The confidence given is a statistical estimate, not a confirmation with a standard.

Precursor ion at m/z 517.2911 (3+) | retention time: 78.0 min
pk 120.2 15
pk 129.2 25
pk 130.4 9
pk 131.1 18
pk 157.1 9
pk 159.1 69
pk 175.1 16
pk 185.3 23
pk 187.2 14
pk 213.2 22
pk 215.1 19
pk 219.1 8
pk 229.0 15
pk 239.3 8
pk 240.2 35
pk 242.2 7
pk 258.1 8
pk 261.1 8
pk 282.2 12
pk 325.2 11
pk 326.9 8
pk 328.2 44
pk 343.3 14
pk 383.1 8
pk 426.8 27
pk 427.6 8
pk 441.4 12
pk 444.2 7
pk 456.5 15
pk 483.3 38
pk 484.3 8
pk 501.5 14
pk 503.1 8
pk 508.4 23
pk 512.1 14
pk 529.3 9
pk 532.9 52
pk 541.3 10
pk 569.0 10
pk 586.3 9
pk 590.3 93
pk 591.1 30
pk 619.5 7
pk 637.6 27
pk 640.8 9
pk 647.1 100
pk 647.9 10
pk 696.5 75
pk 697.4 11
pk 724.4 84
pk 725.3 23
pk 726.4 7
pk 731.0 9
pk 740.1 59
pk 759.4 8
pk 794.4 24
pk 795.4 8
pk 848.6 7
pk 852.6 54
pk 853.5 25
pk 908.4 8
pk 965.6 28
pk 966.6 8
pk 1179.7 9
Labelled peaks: [(175.1, "y1+ +R"), (508.4, "y4+ +GYI"), (637.6, "y5+ +E"), (724.4, "y6+ +S"), (852.6, "y7+ +K"), (426.8, "y7++"), (965.6, "y8+ +L"), (483.3, "y8++"), (532.9, "y9++ +V"), (1179.7, "y10+ +D"), (590.3, "y10++"), (647.1, "y11++ +L"), (696.5, "y12++ +V"), (740.1, "y13++ +S"), (159.1, "b2+ +AS"), (258.1, "b3+ +V"), (157.1, "y1-H2O+"), (619.5, "y5-H2O+"), (240.2, "b3-H2O+"), (131.1, "a2+"), (725.3, "y6+ iso1"), (853.5, "y7+ iso1"), (966.6, "y8+ iso1")]
Top candidate: ASVLDVLKSEGYIR
Assignment confidence: 99%
Modifications: none | Molecular formula: C69H116N18O22 | Calculated monoisotopic mass: 1548.8512 Da | Error: +0.2 ppm | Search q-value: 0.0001 | Species: Methylorubrum extorquens

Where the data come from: The sample material stems from Methylorubrum extorquens PA1. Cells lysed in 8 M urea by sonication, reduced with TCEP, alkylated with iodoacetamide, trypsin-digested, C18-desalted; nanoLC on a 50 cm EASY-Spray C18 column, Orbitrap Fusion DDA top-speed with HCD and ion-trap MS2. Conditions of this sample: strain: PA1; material: bacterial cells. Enzyme used for proteolysis: trypsin. How were the spectra acquired? On Orbitrap Fusion, using HCD. Expect fragment mass errors of up to 0.5 m/z.